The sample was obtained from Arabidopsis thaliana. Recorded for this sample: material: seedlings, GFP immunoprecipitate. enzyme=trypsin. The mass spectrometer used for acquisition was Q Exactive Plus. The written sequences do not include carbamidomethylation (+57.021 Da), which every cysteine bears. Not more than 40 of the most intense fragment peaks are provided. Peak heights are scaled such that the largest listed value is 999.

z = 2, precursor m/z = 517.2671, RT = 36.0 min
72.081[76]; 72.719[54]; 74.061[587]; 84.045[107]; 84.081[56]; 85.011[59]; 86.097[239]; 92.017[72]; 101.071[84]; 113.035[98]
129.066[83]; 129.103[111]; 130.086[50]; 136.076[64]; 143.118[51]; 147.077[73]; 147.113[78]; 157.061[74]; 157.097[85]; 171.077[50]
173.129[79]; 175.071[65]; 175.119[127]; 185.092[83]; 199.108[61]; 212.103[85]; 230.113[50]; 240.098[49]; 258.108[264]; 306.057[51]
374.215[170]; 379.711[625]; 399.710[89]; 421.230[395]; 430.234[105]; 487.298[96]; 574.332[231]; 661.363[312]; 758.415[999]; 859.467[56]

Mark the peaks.
74.061 [immonium T], 84.045 [immonium Q-NH3], 86.097 [immonium L/I], 101.071 [immonium Q], 147.077 [a2], 157.061 [b2-H2O], 157.097 [internal-PS-CO], 175.071 [b2], 175.119 [y1], 185.092 [internal-PS], 199.108 [internal-TP], 258.108 [b3-H2O], 374.215 [y3], 379.711 [y7++], 421.230 [y8-H2O++], 430.234 [y8++], 487.298 [y4], 574.332 [y5], 661.363 [y6], 758.415 [y7], 859.467 [y8]

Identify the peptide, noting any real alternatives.
  SSTPSSLAQR, 99%

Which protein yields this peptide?
Protein REDUCED CHLOROPLAST COVERAGE 2 (REC2, F4JKH6), residues 533 to 542; number of other genes with the same peptide: 4.